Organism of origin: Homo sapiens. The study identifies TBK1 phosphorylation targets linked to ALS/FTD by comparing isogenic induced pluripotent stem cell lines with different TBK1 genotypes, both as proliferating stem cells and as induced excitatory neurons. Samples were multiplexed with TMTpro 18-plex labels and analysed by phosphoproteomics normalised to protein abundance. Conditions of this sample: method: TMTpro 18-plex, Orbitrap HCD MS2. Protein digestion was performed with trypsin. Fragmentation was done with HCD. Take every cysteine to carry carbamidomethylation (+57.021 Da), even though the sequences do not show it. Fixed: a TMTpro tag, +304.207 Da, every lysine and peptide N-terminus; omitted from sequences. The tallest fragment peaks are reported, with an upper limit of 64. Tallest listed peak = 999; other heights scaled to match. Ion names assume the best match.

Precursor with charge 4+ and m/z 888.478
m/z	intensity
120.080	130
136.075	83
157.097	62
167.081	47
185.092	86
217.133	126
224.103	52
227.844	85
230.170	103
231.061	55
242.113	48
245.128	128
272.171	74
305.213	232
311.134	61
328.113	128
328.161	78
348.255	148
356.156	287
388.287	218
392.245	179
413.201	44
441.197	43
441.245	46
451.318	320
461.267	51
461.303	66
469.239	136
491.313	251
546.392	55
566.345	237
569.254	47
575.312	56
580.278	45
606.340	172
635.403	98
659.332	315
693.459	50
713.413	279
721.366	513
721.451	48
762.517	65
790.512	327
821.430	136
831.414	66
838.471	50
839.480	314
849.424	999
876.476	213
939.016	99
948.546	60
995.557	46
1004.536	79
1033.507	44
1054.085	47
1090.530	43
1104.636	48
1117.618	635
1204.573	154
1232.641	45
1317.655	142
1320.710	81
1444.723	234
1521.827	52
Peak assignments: 451.32 y1 +K; 566.35 y2 +D; 713.41 y3 +F; 876.48 y4 +Y; 1004.54 y5 +Q; 1117.62 y6 +I; 1232.64 y7 +D; 1444.72 y9 +PD; 939.02 y10²⁺ +K; 995.56 y11²⁺ +L; 392.25 b1 +S; 491.31 b2 +V; 606.34 b3 +N[+0.9840]; 721.37 b4 +D; 849.42 b5 +Q; 1033.51 b7 +PS; 1090.53 b8 +G; 1204.57 b9 +N; 1317.66 b10 +L; 1054.09 b14²⁺; 831.41 b5-H2O; 821.43 a5; 157.10 PS-CO internal; 167.08 PS-H2O internal; 185.09 PS internal; 217.13 PF-CO internal; 224.10 PSG-H2O internal; 231.06 N[+0.9840]D internal; 242.11 PSG internal; 245.13 PF internal; 328.11 PDD internal; 356.16 PSGN internal; 441.20 PDDI internal; 469.24 PSGNL internal; 546.39 LK internal; 569.25 PDDIQ internal; 693.46 FLK internal; 790.51 PFLK internal; 120.08 imm F; 136.08 imm Y; 305.21 tag ion
Potential peptides: {"SVN[+0.9840]DQPSGNLPFLKPDDIQYFDK": "99%"}
Molecular formula: C143[13C]21H251N31[15N]6O49; Theoretical neutral mass: 3549.8813 Da; Bonds covered: 19 of 22; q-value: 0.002; Protein match: Splicing factor 3B subunit 1 (SF3B1, O75533); Taxon: Homo sapiens; Order not fixed by the main ion series: P6-S7, P11-F12, P15-D16